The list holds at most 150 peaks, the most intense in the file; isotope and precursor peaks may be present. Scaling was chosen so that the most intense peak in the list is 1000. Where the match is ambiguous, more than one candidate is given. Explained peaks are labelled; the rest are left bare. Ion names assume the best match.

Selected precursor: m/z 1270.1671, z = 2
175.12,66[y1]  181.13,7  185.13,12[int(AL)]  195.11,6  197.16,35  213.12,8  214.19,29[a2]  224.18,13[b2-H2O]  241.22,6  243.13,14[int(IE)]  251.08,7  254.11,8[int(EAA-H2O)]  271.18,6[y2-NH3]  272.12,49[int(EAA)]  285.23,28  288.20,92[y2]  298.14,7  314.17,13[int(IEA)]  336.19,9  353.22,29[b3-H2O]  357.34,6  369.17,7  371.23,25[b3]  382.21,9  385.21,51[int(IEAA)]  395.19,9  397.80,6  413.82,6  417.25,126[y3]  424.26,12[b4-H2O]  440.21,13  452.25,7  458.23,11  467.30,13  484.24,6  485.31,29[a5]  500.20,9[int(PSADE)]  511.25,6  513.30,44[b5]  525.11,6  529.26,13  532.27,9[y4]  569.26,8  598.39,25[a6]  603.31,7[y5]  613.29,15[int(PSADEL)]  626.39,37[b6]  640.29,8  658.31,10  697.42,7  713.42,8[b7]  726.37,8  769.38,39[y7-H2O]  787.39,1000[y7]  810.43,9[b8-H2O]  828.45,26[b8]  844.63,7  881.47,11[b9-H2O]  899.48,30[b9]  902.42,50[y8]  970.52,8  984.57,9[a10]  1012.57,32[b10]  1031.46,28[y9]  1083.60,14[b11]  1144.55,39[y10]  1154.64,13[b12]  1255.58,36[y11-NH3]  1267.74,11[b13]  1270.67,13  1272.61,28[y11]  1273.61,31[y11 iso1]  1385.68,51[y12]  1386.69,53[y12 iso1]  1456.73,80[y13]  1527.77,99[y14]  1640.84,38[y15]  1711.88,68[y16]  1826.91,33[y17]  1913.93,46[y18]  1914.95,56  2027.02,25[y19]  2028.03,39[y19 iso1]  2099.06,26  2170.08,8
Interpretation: KIEAALSDALAALQIEDPSADELR (99%)
Mods: none | Chemical formula: C109H183N29O40 | Theoretical neutral mass: 2538.3177 Da | Precursor error: +0.8 ppm | Share of listed intensity explained: 87% | Bonds covered: 19 of 23 | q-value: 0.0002 | Measured neutral mass: 2538.320 Da | Termini: one end was not made by the enzyme

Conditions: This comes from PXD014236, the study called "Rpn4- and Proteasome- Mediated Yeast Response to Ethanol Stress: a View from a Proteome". The sample derives from Saccharomyces cerevisiae. Sample conditions: medium: YPD. The protease here was trypsin. Instrument = Q Exactive HF.